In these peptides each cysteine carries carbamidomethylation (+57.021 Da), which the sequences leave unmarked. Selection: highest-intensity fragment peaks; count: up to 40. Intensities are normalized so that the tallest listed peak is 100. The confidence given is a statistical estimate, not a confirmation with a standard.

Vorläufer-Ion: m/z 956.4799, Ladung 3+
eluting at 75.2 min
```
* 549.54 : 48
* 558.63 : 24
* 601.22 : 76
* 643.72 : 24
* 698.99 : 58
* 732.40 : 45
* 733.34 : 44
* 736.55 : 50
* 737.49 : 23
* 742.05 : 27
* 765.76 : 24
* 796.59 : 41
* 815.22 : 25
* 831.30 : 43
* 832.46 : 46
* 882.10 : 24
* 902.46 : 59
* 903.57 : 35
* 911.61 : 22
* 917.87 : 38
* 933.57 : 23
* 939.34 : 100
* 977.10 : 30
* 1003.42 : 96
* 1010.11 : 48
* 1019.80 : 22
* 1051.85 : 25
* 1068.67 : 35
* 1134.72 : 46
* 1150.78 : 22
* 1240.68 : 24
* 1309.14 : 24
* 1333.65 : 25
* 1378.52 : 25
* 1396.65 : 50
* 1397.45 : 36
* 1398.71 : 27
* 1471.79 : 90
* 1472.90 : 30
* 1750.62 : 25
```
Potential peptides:
1) THPSQSQPFADLSPEELTAVMSFLTK[Label:13C(6)], very likely, 90%
Modified residues: a heavy SILAC label on K26; Formula: C121[13C]6H197N31O42S; Calculated monoisotopic mass: 2866.4154 Da; Precursor mass error: +0.8 ppm; Share of listed intensity explained: 52%; Organism: Mus musculus; Precursor neutral mass: 2866.418 Da; Order taken from the database: T1-Q7, P8-S13, P14-E16, S22-K26
Matched peaks: 558.63 -> y10(2+) | 601.22 -> y5 | 698.99 -> b13(2+) | 732.40 -> y6 | 736.55 -> y13(2+) | 831.30 -> y7 | 902.46 -> y8 | 903.57 -> y8 13C | 1003.42 -> y9 | 1010.11 -> b19-H2O(2+) or b9 | 1051.85 -> y19(2+) | 1068.67 -> b20(2+) | 1378.52 -> b13-H2O | 1396.65 -> b13 | 1397.45 -> b13 13C | 1471.79 -> y13 | 1472.90 -> y13 13C

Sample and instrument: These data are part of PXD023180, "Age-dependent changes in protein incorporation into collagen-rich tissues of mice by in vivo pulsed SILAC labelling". The specimen is from Mus musculus. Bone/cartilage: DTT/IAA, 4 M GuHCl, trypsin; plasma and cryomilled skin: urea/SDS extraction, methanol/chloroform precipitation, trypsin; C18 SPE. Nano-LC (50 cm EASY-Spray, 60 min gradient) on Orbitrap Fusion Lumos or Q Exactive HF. Experimental condition: treatment: pulsed SILAC heavy lysine diet. For digestion, trypsin was used. Fragmentation = CID. Fragment tolerance: 0.5 m/z.